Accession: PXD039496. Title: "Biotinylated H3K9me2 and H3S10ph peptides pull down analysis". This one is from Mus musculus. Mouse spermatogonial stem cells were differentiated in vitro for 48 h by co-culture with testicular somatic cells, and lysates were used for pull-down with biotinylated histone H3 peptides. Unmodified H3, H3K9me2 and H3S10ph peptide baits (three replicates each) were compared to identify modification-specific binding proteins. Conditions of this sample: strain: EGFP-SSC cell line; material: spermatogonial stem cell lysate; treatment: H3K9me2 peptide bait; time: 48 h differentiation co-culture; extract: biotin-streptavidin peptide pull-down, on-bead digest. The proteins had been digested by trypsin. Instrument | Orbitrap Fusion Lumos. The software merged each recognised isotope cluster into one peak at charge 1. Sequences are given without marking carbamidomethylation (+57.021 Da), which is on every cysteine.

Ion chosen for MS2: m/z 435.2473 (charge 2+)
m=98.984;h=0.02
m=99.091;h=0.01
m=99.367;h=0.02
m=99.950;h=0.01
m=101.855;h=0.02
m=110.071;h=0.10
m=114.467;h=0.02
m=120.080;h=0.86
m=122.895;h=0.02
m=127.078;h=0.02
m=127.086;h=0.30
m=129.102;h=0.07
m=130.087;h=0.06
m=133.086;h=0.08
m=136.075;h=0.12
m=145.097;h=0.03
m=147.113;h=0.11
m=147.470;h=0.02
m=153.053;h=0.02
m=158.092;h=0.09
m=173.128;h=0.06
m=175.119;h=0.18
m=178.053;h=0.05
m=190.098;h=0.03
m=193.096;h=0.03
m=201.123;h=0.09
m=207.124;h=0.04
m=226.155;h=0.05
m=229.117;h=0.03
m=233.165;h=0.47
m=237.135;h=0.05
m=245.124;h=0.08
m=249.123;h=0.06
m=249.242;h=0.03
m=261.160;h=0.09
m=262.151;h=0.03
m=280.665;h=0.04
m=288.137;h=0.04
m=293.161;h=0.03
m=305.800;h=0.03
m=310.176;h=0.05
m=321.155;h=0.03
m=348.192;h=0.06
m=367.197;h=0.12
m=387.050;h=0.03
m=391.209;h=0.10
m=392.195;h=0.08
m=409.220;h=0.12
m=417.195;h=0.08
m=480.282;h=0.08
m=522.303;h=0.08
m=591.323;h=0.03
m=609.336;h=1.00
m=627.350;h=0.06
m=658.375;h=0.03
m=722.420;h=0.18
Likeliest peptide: FLSLFSR
Assignment confidence: very high, 99%
Other candidates: -
PTMs: none
Formula: C42H64N10O10
Theoretical neutral mass: 868.4807 Da
Bonds covered: 6 of 6
Organism: Mus musculus
Observed mass: 868.480 Da
Termini: one end was not made by the enzyme
Stretches of unproven order: none
Fragment annotation: y1 (175.119) | y2 (262.151) | y3 (409.220) | y4 (522.303) | y5 (609.336) | y6 (722.420) | b2 (261.160) | b3 (348.192) | y1-NH3 (158.092) | y2-NH3 (245.124) | y3-H2O (391.209) | y3-NH3 (392.195) | y5-H2O (591.323) | a2 (233.165) | int. LS-CO (173.128) | int. LS (201.123) | immonium F (120.080)